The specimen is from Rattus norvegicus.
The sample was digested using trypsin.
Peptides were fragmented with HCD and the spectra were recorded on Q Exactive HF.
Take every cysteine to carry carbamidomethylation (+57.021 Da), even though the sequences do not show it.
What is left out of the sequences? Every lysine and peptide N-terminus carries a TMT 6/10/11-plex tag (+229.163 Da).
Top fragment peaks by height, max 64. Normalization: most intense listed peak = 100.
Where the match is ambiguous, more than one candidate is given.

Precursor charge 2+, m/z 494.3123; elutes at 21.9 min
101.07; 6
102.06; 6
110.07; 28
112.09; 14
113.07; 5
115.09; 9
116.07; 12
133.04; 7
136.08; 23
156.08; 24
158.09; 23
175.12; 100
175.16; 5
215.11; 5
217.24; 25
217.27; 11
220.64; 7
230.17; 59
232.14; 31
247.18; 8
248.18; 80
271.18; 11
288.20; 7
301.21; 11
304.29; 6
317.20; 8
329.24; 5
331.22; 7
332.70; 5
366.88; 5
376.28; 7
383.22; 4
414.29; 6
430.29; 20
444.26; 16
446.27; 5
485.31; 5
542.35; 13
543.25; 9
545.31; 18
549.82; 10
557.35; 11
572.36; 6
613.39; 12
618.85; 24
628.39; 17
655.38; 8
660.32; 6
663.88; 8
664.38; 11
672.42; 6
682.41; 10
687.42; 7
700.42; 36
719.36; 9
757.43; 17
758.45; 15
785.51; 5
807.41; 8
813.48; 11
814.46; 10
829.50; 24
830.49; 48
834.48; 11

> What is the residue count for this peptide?
7 amino acid residues.

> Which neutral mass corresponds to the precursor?
986.610 Da, which is the difference m/z − 1.00728 multiplied by 2.

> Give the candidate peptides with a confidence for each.
AIQASIR
Confidence: good
Runners-up: ALQASLR [speculative]
The I/L forms fit the peaks equally well.

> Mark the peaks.
175.12 -> y_1 +R | 288.20 -> y_2 +I | 446.27 -> y_4 +AS | 687.42 -> y_6 +IQ | 301.21 -> b_1 +A | 414.29 -> b_2 +I | 542.35 -> b_3 +Q | 613.39 -> b_4 +A | 700.42 -> b_5 +S | 158.09 -> y_1-NH3 | 271.18 -> y_2-NH3 | 682.41 -> b_5-H2O | 672.42 -> a_5 | 485.31 -> precursor-H2O 2+ | 101.07 -> imm. Q | 112.09 -> imm. R-NH3 | 230.17 -> intact tag

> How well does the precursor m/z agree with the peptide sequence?
The error is +2.5 ppm relative to the theoretical m/z of 494.3111.

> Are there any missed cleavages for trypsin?
None.

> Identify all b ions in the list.
b1, b2, b3, b4 and b5.